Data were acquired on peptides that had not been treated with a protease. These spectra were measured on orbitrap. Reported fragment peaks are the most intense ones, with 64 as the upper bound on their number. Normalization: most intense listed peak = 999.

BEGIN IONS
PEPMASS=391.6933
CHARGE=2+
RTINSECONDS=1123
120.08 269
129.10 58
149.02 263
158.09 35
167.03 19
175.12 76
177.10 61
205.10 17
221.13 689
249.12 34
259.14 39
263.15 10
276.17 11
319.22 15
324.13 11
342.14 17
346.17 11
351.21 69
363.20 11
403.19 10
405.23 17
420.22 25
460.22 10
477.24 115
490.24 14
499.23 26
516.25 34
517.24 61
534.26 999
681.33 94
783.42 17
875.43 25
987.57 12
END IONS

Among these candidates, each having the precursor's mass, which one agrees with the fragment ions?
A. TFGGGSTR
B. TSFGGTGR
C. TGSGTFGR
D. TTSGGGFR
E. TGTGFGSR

Answer: A (TFGGGSTR).

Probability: 98%
Peak identities:
| m/z | ion |
|---|---|
| 120.08 | immonium F |
| 158.09 | y(1)-NH3 |
| 175.12 | y(1) |
| 177.10 | internal-FG-CO |
| 205.10 | internal-FG |
| 221.13 | a(2) |
| 249.12 | b(2) |
| 259.14 | y(2)-NH3 |
| 276.17 | y(2) |
| 346.17 | y(3)-NH3 |
| 363.20 | y(3) |
| 403.19 | y(4)-NH3 |
| 420.22 | y(4) |
| 460.22 | y(5)-NH3 |
| 477.24 | y(5) |
| 516.25 | y(6)-H2O |
| 517.24 | y(6)-NH3 |
| 534.26 | y(6) |
| 681.33 | y(7) |